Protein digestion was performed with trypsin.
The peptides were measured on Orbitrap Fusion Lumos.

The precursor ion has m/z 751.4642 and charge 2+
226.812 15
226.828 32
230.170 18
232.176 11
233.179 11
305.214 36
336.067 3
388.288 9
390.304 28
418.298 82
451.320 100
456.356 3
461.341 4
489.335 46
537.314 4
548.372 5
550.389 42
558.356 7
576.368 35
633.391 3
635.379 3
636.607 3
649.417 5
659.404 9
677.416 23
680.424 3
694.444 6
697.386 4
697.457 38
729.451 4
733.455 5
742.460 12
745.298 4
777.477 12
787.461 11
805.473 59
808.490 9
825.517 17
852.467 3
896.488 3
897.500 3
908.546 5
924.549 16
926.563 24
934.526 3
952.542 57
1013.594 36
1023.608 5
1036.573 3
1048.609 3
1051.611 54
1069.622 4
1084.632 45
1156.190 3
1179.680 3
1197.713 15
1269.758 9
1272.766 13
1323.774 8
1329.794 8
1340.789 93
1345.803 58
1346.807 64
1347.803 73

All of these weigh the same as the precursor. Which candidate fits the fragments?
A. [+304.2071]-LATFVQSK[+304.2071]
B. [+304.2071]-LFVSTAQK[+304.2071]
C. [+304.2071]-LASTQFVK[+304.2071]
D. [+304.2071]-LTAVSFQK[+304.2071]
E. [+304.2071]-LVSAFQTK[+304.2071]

The answer is C.

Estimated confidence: 99%
Fragment assignments: 305.214 is whole tag, 390.304 is a1, 418.298 is b1, 451.320 is y1, 461.341 is a2, 489.335 is b2, 548.372 is a3, 550.389 is y2, 558.356 is b3-H2O, 576.368 is b3, 649.417 is a4, 659.404 is b4-H2O, 677.416 is b4, 680.424 is y3-NH3, 697.457 is y3, 742.460 is parent-H2O²⁺, 777.477 is a5, 787.461 is b5-H2O, 805.473 is b5, 808.490 is y4-NH3, 825.517 is y4, 908.546 is y5-H2O, 924.549 is a6, 926.563 is y5, 934.526 is b6-H2O, 952.542 is b6, 1013.594 is y6, 1051.611 is b7, 1084.632 is y7